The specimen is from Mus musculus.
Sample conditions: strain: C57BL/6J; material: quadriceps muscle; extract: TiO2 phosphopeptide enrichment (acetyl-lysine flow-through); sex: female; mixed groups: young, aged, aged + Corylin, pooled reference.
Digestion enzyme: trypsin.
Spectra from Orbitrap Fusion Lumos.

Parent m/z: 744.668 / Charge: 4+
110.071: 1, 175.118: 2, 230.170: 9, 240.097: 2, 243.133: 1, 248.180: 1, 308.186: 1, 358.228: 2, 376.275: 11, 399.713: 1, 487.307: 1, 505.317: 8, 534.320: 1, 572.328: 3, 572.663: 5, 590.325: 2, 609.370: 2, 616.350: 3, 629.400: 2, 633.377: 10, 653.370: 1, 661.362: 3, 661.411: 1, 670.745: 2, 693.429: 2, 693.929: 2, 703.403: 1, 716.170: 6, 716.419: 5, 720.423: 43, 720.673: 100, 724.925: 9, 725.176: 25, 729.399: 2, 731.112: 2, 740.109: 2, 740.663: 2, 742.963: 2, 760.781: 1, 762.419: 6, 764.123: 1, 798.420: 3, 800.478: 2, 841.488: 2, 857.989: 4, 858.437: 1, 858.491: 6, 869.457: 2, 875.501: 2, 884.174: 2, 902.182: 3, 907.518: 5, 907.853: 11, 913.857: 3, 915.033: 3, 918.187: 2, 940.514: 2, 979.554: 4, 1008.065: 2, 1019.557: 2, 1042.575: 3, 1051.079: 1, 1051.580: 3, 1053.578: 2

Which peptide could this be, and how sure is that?
AK[TMT6plex]TK[TMT6plex]LEQQVDDLEGSLEQEK[TMT6plex] - 99%

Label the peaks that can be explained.
y1 376.275 | y3 633.377 | tag ion 230.170 | y2 505.317 | y4 762.419 | b11^2 13C 858.491 | b11^3 13C 572.663 | b11^2 857.989 | b11^3 572.328 | b15-NH3^2 1042.575 | y3-NH3 616.350 | b8^2 13C 693.929 | b10^2 800.478 | b8^2 693.429 | b7^2 629.400 | y7 1019.557 | b9^2 742.963 | y5 875.501 | y2-H2O 487.307 | b15^2 1051.079 | y3-H2O^2 308.186

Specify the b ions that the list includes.
b7, b8, b9, b10, b11 and b15.

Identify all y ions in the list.
y1, y2, y3, y4, y5 and y7.

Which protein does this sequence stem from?
Myosin-4 (Myh4, Q5SX39), residues 1027 to 1046; it is shared, with other genes numbering 1.

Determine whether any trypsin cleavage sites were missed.
2 missed: after K2 and K4.